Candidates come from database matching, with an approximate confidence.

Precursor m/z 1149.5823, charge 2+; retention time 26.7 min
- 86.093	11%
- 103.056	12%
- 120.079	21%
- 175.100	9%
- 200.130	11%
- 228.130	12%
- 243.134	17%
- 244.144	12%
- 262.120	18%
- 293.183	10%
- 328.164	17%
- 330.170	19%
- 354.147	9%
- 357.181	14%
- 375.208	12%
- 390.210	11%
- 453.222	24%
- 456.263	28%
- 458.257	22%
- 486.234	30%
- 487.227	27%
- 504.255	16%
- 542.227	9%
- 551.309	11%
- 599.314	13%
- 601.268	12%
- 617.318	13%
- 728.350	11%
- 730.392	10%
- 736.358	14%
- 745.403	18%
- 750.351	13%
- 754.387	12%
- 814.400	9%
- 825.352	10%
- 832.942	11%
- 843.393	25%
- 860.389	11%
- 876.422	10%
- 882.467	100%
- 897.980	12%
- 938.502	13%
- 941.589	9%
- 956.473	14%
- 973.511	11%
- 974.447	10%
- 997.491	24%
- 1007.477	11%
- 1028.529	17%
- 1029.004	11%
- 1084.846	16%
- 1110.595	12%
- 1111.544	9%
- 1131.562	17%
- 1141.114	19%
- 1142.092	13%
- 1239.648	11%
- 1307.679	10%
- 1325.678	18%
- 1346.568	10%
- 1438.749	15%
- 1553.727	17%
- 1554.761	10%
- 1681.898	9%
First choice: ELFNLQDISQIDPSELHATK (confident, 99%)
Chemical formula: C101H160N26O35
Error: -1.7 ppm
Bond coverage: 11 of 19
Measured neutral mass: 2297.150 Da
Stretches of unproven order: E1-L2, S9-Q10, P13-L16, H17-K20
Peaks accounted for:
120.079,F immonium
243.134,b2+
262.120,internal FN
330.170,internal SEL
357.181,internal LQD
375.208,internal LFN
390.210,b3+
456.263,y4+
486.234,b4-H2O+
487.227,b4-NH3+
504.255,b4+
551.309,y5-H2O+
599.314,b5-H2O+
617.318,b5+
728.350,b6-NH3+
745.403,b6+
832.942,y15-NH3++
843.393,b7-NH3+
860.389,b7+
882.467,y8+
897.980,y16++
956.473,b8-NH3+
973.511,b8+
997.491,y9+
1028.529,y18++
1110.595,y10+
1141.114,precursor-NH3++
1307.679,y12-H2O+
1325.678,y12+
1438.749,y13+
1553.727,y14+
1681.898,y15+

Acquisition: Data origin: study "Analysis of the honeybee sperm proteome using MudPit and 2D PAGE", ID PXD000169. Material from Apis mellifera was analysed. The study catalogues the proteins of honeybee sperm. Sperm was separated from seminal fluid of pooled ejaculates from sexually mature males and analysed by 2D PAGE with LC-MS of spots and by gel-free MudPIT. Recorded for this sample: material: sperm; time: adult male, 2-3 weeks after emergence; method: MudPIT, strong cation exchange then C18, Agilent QTOF. The proteins underwent trypsin digestion.